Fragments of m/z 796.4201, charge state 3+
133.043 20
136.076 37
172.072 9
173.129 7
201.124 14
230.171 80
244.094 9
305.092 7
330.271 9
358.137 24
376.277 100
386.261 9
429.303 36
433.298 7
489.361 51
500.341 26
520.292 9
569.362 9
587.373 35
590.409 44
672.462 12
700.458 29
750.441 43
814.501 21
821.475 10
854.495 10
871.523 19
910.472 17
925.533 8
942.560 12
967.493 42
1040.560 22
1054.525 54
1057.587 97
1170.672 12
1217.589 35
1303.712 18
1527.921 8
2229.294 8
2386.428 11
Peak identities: 376.28 [y1+]; 489.36 [y2+]; 590.41 [y3+]; 750.44 [y4+]; 910.47 [y5+]; 967.49 [y6+]; 1054.53 [y7+]; 1217.59 [y8+]; 429.30 [b2+]; 500.34 [b3+]; 587.37 [b4+]; 700.46 [b5+]; 814.50 [b6+]; 871.52 [b7+]; 942.56 [b8+]; 1057.59 [b9+]; 1170.67 [b10+]; 569.36 [b4-H2O+]; 854.50 [b7-NH3+]; 925.53 [b8-NH3+]; 1040.56 [b9-NH3+]; 520.29 [b9-H2O++]; 672.46 [a5+]; 172.07 [internal NG]; 173.13 [internal SL-CO]; 201.12 [internal SL]; 244.09 [internal GAD]; 305.09 [internal SGC[Carbamidomethyl]]; 358.14 [internal NGAD]; 133.04 [imm(C(cam))]; 136.08 [imm(Y)]; 230.17 [tag ion]
Top candidate: AK[TMT6plex]ASLNGADIYSGC[Carbamidomethyl]C[Carbamidomethyl]TLK[TMT6plex], almost certain
Formula: C96[13C]8H173N25[15N]2O32S2 | Precursor error: -0.2 ppm | Bonds covered: 16 of 17 | Protein match: Heterogeneous nuclear ribonucleoprotein L (HNRNPL, P14866) | Location: 247-264 | Organism: Homo sapiens | Observed mass: 2386.238 Da | Stretches of unproven order: A1-K2

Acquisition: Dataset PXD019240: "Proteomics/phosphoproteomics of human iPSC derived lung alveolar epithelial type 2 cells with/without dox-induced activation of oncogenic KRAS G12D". The origin of the sample is Homo sapiens. Recorded for this sample: strain: iPSC line with NKX2-1 GFP and SFTPC tdTomato reporters; material: iPSC-derived alveolar epithelial type 2 cells; genotype: doxycycline-inducible KRAS G12D in AAVS1; extract: whole proteome; tmt mix: doxycycline vs vehicle. Digested with trypsin. The experiment used Q Exactive HF-X as its mass spectrometer. The peak lists were processed by MaxQuant, which moves fragments of known charge to their 1+ m/z.